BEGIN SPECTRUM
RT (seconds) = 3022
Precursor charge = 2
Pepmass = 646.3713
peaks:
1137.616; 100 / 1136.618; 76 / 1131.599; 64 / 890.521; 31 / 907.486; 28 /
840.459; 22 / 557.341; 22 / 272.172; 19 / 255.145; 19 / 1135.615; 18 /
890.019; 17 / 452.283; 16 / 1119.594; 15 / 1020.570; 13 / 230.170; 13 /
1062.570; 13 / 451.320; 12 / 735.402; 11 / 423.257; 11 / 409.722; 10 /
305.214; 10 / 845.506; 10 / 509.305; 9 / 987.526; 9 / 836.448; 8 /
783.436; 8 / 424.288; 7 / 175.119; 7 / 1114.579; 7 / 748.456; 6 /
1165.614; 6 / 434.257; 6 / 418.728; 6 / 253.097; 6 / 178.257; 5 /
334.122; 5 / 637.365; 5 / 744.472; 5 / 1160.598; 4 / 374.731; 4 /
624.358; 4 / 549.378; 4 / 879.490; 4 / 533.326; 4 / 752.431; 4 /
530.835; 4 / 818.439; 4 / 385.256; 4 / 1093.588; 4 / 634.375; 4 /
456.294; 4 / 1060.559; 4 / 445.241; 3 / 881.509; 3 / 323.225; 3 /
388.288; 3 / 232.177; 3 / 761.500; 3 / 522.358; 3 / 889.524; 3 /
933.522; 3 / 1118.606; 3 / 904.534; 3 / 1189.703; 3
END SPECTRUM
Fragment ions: 175.119 -> y1+; 272.172 -> y2+; 385.256 -> y3+; 456.294 -> y4+; 557.341 -> y5+; 783.436 -> y7+; 840.459 -> y8+; 452.283 -> b1+; 509.305 -> b2+; 735.402 -> b4+; 836.448 -> b5+; 907.486 -> b6+; 1020.570 -> b7+; 255.145 -> y2-NH3+; 818.439 -> b5-H2O+; 424.288 -> a1+; 879.490 -> a6+; 637.365 -> precursor-H2O++; 305.214 -> cleaved tag
Peptide candidates:
* [TMTpro]-FGPETAIPR | almost certain, 99%
PTMs: a TMTpro tag on the N-terminus
Theoretical neutral mass: 1290.7257 Da
Mass error: +1.8 ppm
Explained intensity: 29%
Source protein: Coenzyme Q-binding protein COQ10 homolog B, mitochondrial (Coq10a, E9Q3H6)

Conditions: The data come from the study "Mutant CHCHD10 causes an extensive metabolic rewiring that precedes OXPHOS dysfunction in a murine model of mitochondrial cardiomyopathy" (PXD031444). Sample species: Mus musculus. Enzyme: trypsin. Instrument: Orbitrap Fusion Lumos; fragmentation: HCD.